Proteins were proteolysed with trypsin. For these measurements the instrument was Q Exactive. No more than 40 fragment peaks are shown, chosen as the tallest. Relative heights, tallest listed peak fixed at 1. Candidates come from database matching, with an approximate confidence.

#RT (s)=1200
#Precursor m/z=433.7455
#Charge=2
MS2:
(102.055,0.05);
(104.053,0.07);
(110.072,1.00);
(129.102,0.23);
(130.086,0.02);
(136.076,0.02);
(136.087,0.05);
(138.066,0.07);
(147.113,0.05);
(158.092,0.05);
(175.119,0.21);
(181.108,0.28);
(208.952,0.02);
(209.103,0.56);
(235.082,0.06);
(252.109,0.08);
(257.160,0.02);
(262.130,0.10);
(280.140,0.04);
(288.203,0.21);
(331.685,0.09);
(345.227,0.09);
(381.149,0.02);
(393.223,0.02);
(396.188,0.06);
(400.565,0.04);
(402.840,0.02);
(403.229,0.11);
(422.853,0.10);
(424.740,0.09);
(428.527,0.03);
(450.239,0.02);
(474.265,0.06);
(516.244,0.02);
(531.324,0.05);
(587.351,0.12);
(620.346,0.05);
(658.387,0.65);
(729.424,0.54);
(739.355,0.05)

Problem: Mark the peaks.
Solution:
102.055,E immonium
110.072,H immonium
158.092,y1-NH3
175.119,y1
181.108,a2
209.103,b2
257.160,y2-NH3
262.130,b3-H2O
280.140,b3
345.227,y3
393.223,b4
424.740,prec-H2O²⁺
474.265,y4
587.351,y5
658.387,y6
729.424,y7

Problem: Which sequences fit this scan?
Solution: HAALEAVR
Probability: 99%

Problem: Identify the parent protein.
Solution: RNA binding protein, putative (BN1205_107270, B9PZC9), residues 348 to 355.

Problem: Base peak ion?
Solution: The peak at m/z 110.072 belongs to H immonium, i.e. the immonium ion of histidine.